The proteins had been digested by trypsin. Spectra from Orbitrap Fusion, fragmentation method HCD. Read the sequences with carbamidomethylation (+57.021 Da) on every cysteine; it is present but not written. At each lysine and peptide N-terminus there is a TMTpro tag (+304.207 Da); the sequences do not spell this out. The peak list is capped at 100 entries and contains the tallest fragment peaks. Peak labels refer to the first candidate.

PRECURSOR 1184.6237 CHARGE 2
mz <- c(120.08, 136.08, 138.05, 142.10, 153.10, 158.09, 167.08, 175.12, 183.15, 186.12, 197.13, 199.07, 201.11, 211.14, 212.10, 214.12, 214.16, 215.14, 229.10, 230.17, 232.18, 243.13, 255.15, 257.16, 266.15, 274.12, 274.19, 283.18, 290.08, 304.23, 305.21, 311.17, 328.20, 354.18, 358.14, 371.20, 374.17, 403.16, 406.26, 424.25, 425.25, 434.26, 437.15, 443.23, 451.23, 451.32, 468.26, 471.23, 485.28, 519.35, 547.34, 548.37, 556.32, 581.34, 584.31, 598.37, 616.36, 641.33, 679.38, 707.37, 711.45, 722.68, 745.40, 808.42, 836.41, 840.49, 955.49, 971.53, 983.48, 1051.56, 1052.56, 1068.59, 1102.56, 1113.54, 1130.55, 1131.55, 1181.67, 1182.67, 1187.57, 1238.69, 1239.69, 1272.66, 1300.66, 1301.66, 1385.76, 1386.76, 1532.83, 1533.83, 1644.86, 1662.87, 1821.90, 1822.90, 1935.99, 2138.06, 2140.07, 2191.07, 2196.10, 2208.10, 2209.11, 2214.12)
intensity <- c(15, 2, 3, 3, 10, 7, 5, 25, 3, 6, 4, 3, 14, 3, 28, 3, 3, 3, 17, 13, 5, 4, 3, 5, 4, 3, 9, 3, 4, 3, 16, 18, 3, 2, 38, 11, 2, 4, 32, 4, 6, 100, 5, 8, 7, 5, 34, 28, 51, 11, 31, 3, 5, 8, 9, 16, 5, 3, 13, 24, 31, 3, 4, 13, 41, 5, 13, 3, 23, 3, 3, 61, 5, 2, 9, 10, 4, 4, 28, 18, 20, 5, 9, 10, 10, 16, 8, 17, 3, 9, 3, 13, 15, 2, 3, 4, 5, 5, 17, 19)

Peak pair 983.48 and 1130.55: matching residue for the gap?
The interval measures 147.07 and matches phenylalanine (F), residue mass 147.07.

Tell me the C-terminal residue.
Residue: arginine (R).

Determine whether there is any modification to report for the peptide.
No, none to report.

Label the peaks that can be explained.
120.08 -> Imm-F, 158.09 -> y1-NH3, 175.12 -> y1, 183.15 -> IP-CO internal, 186.12 -> NV-CO internal, 201.11 -> PM-CO internal, 211.14 -> IP internal, 212.10 -> PN internal, 214.12 -> NV internal, 215.14 -> EI-CO internal, 229.10 -> PM internal, 243.13 -> EI internal, 257.16 -> y2-NH3, 274.12 -> LC internal, 274.19 -> y2, 290.08 -> CE internal, 305.21 -> whole tag, 311.17 -> PNV internal, 358.14 -> PME internal, 371.20 -> y3-NH3, 374.17 -> MEI internal, 403.16 -> LCE internal, 406.26 -> a1, 424.25 -> LPNV internal, 434.26 -> b1, 437.15 -> CEF internal, 468.26 -> y4-NH3, 471.23 -> IPME internal, 485.28 -> y4, 519.35 -> a2, 547.34 -> b2, 581.34 -> y5-NH3, 584.31 -> PMEIL internal, 598.37 -> y5, 679.38 -> a3, 707.37 -> b3, 711.45 -> y6, 808.42 -> a4, 836.41 -> b4, 840.49 -> y7, 955.49 -> a5, 971.53 -> y8, 983.48 -> b5, 1051.56 -> y9-NH3, 1052.56 -> y9-NH3 13C, 1068.59 -> y9, 1102.56 -> a6, 1130.55 -> b6, 1131.55 -> b6 13C, 1181.67 -> y10, 1182.67 -> y10 13C, 1187.57 -> b7, 1238.69 -> y11, 1239.69 -> y11 13C, 1272.66 -> a8, 1300.66 -> b8, 1301.66 -> b8 13C, 1385.76 -> y12, 1386.76 -> y12 13C, 1532.83 -> y13, 1644.86 -> y14-NH3, 1821.90 -> y15

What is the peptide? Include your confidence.
1. ELCEFFGIPMEILPNVR [99%]

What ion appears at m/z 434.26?
Ion: b1. m/z: 434.26. Corresponds to the first residue (E), charge 1+.

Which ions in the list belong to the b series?
b1, b2, b3, b4, b5, b6, b7 and b8.

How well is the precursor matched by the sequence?
The calculated m/z is 1184.6219, so the error is +1.6 ppm.

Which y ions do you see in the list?
y1, y2, y4, y5, y6, y7, y8, y9, y10, y11, y12, y13 and y15.